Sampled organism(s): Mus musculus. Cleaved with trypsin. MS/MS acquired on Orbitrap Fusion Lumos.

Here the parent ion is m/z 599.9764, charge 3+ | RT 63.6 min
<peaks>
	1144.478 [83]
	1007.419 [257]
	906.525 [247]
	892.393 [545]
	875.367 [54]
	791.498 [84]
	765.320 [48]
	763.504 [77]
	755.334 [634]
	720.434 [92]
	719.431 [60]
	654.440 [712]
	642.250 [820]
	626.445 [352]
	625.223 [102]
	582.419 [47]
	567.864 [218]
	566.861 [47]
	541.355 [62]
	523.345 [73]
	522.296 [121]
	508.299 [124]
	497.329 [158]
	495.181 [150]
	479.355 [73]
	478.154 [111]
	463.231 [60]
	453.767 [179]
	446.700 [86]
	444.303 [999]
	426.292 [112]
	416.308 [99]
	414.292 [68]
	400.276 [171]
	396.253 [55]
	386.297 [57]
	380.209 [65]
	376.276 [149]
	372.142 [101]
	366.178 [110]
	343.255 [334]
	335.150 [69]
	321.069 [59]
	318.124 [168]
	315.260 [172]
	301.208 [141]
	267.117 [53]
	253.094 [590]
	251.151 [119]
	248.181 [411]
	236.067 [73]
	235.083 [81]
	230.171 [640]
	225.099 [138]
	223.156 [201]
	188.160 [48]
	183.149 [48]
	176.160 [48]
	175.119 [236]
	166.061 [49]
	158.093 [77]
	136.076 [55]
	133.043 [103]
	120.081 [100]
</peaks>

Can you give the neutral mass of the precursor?
1796.907 Da, obtained as 3 × (m/z − 1.00728).

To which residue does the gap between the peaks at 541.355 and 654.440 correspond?
Difference 113.085, in line with leucine or isoleucine (L/I) (residue mass 113.084).

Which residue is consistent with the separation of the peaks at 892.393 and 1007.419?
For a gap of 115.026, the match is aspartate (D), with residue mass 115.027.

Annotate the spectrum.
120.08 = immonium F | 133.04 = immonium C(cam) | 158.09 = y1-17 | 175.12 = y1 | 223.16 = int. IH-28 | 225.10 = int. HD-28 | 230.17 = intact tag | 251.15 = int. IH | 253.09 = int. HD | 315.26 = a1 | 318.12 = y2-17 | 321.07 = int. C[+57.0215]C[+57.0215] | 335.15 = y2 | 343.26 = b1 | 366.18 = int. IHD | 396.25 = b5(2+) | 416.31 = a2 | 426.29 = b2-18 | 444.30 = b2 | 446.70 = y6(2+) | 453.77 = b6(2+) | 463.23 = int. PIHD | 478.15 = y3-17 | 495.18 = y3 | 522.30 = b7(2+) | 523.35 = b3-18 | 541.36 = b3 | 625.22 = y4-17 | 626.45 = a4 | 642.25 = y4 | 654.44 = b4 | 755.33 = y5 | 763.50 = a5 | 791.50 = b5 | 875.37 = y6-17 | 892.39 = y6 | 906.53 = b6 | 1007.42 = y7 | 1144.48 = y8

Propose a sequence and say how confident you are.
[+229.1629]-LTPIHDHIFC[+57.0215]C[+57.0215]R
Estimated confidence: very high